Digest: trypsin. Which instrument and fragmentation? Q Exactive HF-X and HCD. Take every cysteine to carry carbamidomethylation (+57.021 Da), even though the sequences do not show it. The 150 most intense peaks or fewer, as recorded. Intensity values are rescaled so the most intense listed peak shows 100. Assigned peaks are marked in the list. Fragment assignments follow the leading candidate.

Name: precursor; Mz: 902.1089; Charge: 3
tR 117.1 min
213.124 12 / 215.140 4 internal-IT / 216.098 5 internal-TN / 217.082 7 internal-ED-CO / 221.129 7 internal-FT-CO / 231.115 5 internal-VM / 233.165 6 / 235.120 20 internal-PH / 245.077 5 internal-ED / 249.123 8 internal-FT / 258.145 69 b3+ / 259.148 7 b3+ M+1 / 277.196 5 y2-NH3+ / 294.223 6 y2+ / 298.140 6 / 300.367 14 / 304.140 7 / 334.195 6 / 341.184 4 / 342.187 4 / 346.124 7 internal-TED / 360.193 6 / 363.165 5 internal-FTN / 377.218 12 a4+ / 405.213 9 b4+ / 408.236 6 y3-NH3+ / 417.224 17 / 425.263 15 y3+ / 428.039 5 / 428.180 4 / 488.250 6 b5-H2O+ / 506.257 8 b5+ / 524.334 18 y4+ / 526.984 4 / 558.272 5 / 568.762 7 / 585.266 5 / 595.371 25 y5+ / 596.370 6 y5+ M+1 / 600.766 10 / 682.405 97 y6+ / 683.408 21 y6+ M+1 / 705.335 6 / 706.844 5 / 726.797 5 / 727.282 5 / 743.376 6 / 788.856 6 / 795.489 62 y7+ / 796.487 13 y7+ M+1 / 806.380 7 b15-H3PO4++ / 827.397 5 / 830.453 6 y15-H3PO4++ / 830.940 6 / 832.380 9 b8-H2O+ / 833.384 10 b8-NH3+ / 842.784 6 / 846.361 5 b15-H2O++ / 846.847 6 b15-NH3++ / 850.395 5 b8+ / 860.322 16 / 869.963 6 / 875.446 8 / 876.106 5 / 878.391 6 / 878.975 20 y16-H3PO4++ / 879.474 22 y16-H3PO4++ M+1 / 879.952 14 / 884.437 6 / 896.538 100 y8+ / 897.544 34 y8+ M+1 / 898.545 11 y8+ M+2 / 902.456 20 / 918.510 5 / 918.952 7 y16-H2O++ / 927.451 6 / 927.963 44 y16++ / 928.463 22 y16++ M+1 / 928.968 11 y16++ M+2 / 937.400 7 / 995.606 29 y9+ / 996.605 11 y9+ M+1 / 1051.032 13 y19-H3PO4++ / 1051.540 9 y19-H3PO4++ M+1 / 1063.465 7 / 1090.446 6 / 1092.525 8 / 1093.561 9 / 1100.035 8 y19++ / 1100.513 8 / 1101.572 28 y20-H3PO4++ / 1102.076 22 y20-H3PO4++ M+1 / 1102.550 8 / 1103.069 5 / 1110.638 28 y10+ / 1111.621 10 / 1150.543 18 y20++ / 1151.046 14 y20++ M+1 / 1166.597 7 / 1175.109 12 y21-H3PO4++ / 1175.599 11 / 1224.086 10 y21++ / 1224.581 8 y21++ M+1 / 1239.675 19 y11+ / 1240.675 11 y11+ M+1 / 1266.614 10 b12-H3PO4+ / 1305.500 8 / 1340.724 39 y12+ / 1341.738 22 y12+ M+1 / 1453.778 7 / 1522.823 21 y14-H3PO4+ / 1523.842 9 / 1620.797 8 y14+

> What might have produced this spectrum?
SGLFTNTEPHS[Phospho]ITEDVTISAVMLR[Label:13C(6)], 0.95

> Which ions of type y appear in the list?
y2, y3, y4, y5, y6, y7, y8, y9, y10, y11, y12, y14, y16, y19, y20 and y21.

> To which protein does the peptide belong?
Nuclear pore complex protein Nup107 (NUP107, P57740), residues 119 to 142.

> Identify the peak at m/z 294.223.
The identity of the m/z 294.223 peak is y2+: the last 2 residues (LR), charge 1+.